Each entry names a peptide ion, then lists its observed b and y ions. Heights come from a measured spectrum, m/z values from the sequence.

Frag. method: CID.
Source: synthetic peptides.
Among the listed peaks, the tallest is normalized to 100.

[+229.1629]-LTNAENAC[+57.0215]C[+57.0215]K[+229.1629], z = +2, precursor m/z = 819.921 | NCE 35
343.254 47 b1
376.276 23 y1
444.302 31 b2
505.733 1 y6²⁺
536.306 36 y2
541.252 5 y7²⁺
558.345 42 b3
629.382 48 b4
696.337 73 y3
758.425 86 b5
767.374 49 y4
872.468 35 b6
881.417 100 y5
943.505 40 b7
1010.460 57 y6
1081.497 51 y7
1103.535 25 b8
1195.540 49 y8
1263.566 14 b9
1296.587 97 y9

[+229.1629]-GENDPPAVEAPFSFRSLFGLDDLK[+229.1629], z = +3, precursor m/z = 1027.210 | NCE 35
376.276 2 y1
416.234 4 b2
489.360 19 y2
530.277 6 b3
604.387 11 y3
645.304 100 b4
719.414 2 y4
889.519 4 y6
910.447 2 b7
922.462 2 b15²⁺
971.535 11 y15²⁺
1009.515 2 b8
1036.588 4 y7
1085.591 2 y17²⁺
1121.109 2 y18²⁺
1138.558 8 b9
1169.636 4 y19²⁺
1209.595 17 b10
1218.162 75 y20²⁺
1236.704 2 y9
1238.621 13 b21²⁺
1296.134 25 b22²⁺
1352.676 2 b23²⁺
1453.716 2 b12

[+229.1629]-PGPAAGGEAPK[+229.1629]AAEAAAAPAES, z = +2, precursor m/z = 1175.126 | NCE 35
403.182 1 y4
552.334 2 b4
623.371 3 b5
680.393 1 b6
696.406 3 b11²⁺
731.925 4 b12²⁺
767.443 5 b13²⁺
831.964 17 b14²⁺
866.457 7 b8
867.483 21 b15²⁺
903.002 33 b16²⁺
937.494 7 b9
938.520 64 b17²⁺
974.039 100 b18²⁺
1012.018 2 y21²⁺
1022.565 1 b19²⁺
1058.084 6 b20²⁺
1122.605 17 b21²⁺
1391.805 1 b11
1412.758 3 y13
1462.842 1 b12
1483.795 2 y14
1533.879 1 b13
1876.033 1 b17
1947.070 2 b18

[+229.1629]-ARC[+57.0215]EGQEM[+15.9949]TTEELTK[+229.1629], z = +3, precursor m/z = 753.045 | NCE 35
373.694 29 b4²⁺
376.276 43 y1
477.323 100 y2
530.756 43 b7²⁺
590.407 71 y3
604.273 29 b8²⁺
654.797 29 b9²⁺
705.321 29 b10²⁺
719.450 71 y4
769.842 57 b11²⁺
803.403 29 b5
834.364 100 b12²⁺
848.493 43 y5
890.906 57 b13²⁺
941.430 29 b14²⁺
949.540 29 y6
1050.588 43 y7

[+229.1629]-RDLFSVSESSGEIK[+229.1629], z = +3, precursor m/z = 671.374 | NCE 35
251.153 6 b2²⁺
307.695 1 b3²⁺
376.276 43 y1
381.732 2 y5²⁺
386.271 2 b1
424.745 7 b5²⁺
474.279 7 b6²⁺
489.360 41 y2
501.298 6 b2
517.795 16 b7²⁺
533.285 2 y8²⁺
582.819 53 y9²⁺
614.382 4 b3
618.402 22 y3
626.335 52 y10²⁺
675.424 12 y4
697.859 23 b11²⁺
699.869 2 y11²⁺
756.411 2 y12²⁺
761.451 5 b4
762.456 100 y5
813.925 2 y13²⁺
818.923 23 b13²⁺
848.483 5 b5
849.488 24 y6
947.551 6 b6
978.531 3 y7
1034.583 3 b7
1065.562 8 y8
1163.626 5 b8
1164.631 3 y9
1250.658 2 b9
1251.663 2 y10
1511.815 2 y12